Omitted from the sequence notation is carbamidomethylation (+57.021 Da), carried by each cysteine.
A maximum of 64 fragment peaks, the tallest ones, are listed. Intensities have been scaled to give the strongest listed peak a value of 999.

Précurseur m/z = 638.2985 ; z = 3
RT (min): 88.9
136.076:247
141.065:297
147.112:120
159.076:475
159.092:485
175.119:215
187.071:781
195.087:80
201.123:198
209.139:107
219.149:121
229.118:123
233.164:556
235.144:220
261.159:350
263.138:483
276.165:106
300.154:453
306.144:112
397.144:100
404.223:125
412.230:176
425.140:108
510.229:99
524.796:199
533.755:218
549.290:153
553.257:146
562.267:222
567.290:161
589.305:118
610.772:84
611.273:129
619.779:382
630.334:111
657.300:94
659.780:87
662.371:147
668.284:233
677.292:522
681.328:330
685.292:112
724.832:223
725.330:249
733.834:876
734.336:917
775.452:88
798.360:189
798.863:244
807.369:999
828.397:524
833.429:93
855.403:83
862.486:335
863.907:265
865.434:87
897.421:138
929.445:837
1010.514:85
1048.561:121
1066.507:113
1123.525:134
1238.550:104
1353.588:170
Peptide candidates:
  GELFLDDGHTFNYQTR 0.99
Modifications: none; Formula: C85H121N23O28; Precursor mass error: -0.8 ppm; Cleavages seen: 14 of 15; Neutral mass: 1911.874 Da; Residues the ladder does not order: G1-E2
Labelled peaks:
136.076:247 "imm. Y"
141.065:297 "?"
147.112:120 "?"
159.076:475 "a2"
159.092:485 "?"
175.119:215 "y1"
187.071:781 "b2"
195.087:80 "int. GH"
201.123:198 "int. LD-CO"
209.139:107 "?"
219.149:121 "?"
229.118:123 "int. LD"
233.164:556 "int. LF-CO"
235.144:220 "?"
261.159:350 "int. LF"
263.138:483 "?"
276.165:106 "y2"
300.154:453 "b3"
306.144:112 "?"
397.144:100 "?"
404.223:125 "y3"
412.230:176 "?"
425.140:108 "int. DDGH"
510.229:99 "?"
524.796:199 "?"
533.755:218 "y8 2+"
549.290:153 "?"
553.257:146 "y9-H2O 2+"
562.267:222 "y9 2+"
567.290:161 "y4"
589.305:118 "?"
610.772:84 "y10-H2O 2+"
611.273:129 "?"
619.779:382 "y10 2+"
630.334:111 "?"
657.300:94 "?"
659.780:87 "?"
662.371:147 "?"
668.284:233 "y11-H2O 2+"
677.292:522 "y11 2+"
681.328:330 "y5"
685.292:112 "?"
724.832:223 "y12-H2O 2+"
725.330:249 "y12-H2O 2+ iso1"
733.834:876 "y12 2+"
734.336:917 "y12 2+ iso1"
775.452:88 "?"
798.360:189 "y13-H2O 2+"
798.863:244 "y13-H2O 2+ iso1"
807.369:999 "y13 2+"
828.397:524 "y6"
833.429:93 "?"
855.403:83 "y14-NH3 2+"
862.486:335 "?"
863.907:265 "y14 2+"
865.434:87 "?"
897.421:138 "?"
929.445:837 "y7"
1010.514:85 "?"
1048.561:121 "?"
1066.507:113 "y8"
1123.525:134 "y9"
1238.550:104 "y10"
1353.588:170 "y11"

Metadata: Organism(s): Homo sapiens. Experimental condition: strain: K562; treatment: none (nuclear proteome); extract: nuclear extract, FASP digest; method: label-free, SAX fractionation; fraction: SAX pH 4. Fragmentation method: HCD.